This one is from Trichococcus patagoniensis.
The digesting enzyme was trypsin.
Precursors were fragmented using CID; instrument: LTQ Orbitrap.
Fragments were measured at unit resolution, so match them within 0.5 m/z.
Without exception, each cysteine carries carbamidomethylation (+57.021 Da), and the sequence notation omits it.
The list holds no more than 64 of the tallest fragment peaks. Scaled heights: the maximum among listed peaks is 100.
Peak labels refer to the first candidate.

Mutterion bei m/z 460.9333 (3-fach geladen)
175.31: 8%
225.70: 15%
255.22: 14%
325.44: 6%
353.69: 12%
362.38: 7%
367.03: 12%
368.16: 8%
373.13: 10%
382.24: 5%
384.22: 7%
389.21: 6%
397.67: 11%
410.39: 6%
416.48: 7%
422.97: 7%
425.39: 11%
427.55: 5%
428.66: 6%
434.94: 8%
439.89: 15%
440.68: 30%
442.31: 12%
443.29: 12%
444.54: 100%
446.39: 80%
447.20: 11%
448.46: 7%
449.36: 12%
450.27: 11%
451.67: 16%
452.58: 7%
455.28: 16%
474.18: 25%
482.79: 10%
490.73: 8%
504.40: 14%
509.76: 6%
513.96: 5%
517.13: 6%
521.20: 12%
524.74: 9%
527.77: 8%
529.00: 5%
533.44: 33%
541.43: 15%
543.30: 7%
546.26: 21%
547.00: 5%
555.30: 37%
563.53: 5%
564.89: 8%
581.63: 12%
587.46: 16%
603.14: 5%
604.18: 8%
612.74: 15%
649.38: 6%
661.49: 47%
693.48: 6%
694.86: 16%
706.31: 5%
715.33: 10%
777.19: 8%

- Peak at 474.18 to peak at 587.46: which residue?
  Taking the difference yields 113.28, in agreement with leucine or isoleucine (L/I), residue mass 113.08.

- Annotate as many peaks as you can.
  m/z 175.31: y1
m/z 373.13: y3
m/z 474.18: y4
m/z 587.46: y5
m/z 715.33: y7
m/z 612.74: y12²⁺
m/z 384.22: b3
m/z 362.38: b7²⁺
m/z 397.67: b8²⁺
m/z 555.30: b11²⁺
m/z 255.22: y2-NH3
m/z 521.20: b5-NH3
m/z 455.28: precursor-H2O³⁺

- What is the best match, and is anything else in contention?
  RRAPGQGALTTPR (99%)

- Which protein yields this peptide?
  Chorismate synthase (aroC, A0A2T5IN05), residues 46 to 58.